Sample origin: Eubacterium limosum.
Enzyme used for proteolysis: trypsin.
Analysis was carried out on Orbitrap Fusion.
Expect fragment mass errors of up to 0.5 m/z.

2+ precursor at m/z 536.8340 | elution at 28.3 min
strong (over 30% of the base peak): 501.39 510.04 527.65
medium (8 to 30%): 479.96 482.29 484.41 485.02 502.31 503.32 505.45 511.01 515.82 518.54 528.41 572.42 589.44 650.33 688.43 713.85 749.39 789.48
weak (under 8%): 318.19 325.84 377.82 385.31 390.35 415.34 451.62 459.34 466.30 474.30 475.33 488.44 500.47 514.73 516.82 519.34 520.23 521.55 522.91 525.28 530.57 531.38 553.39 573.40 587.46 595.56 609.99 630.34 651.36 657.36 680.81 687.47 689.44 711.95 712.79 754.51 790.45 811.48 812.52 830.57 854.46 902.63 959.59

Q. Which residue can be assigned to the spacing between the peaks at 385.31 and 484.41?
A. That is a gap of 99.10, so it matches valine (V) (residue mass 99.07).

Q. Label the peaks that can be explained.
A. 488.44 -> y4 | 589.44 -> y5 | 688.43 -> y6 | 789.48 -> y7 | 902.63 -> y8 | 959.59 -> y9 | 385.31 -> b4 | 484.41 -> b5 | 572.42 -> y5-NH3 | 466.30 -> b5-H2O | 527.65 -> prec-H2O++ | 573.40 -> y5-NH3 M+1 | 689.44 -> y6 M+1 | 790.45 -> y7 M+1

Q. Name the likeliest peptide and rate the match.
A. LGLTVTIVEK - confident, 99%

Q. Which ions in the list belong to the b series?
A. b4 and b5.

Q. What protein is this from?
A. FAD-dependent oxidoreductase (PTZ04_04865, A0ABT5UM93), residues 173 to 182 (not unique: other genes encoding it, 2).

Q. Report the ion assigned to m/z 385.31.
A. It is b4 at m/z 385.31: the first 4 residues (LGLT), charge 1+.